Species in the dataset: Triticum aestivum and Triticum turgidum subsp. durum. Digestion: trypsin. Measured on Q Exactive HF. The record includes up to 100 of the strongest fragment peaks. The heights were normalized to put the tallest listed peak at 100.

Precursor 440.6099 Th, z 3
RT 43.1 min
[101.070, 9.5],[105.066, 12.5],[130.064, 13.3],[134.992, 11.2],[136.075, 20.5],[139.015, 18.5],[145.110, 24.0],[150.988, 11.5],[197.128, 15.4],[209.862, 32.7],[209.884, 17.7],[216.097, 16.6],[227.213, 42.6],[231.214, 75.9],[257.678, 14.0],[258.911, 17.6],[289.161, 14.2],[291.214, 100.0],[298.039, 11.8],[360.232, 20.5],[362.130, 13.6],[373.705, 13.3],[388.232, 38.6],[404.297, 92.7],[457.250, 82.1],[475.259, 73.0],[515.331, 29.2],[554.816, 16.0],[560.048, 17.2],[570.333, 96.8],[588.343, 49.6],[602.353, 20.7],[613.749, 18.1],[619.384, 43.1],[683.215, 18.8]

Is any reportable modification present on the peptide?
Yes, this peptide carries an iTRAQ 4-plex tag on the N-terminus and an iTRAQ 4-plex tag on K10.

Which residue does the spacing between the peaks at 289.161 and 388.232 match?
A difference of 99.071 is observed; it matches valine (V), residue mass 99.068.

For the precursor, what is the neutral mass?
A neutral mass of 1318.808 Da follows from (m/z − 1.00728) × 3.

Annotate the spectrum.
imm Q at 101.070; intact tag at 145.110; int. SQ at 216.097; b2 at 289.161; y1 at 291.214; a3 at 360.232; b3 at 388.232; y2 at 404.297; b4-H2O at 457.250; b4 at 475.259; y3-NH3 at 515.331; b5-H2O at 570.333; b5 at 588.343; y4-NH3 at 602.353; y4 at 619.384

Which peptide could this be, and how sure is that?
(+144.10)-GSVSLLSQLK(+144.10)
Match probability: 99%

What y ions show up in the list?
y1, y2 and y4.

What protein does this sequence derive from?
Aspartic proteinase Asp1 (TRITD_4Bv1G036460, A0A9R0W933, Triticum turgidum), residues 192 to 201; it is shared, with other genes numbering 2.

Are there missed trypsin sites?
Zero missed sites.

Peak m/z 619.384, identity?
The peak at m/z 619.384 is the ion y4, which here means the last 4 residues (SQLK), charge 1+.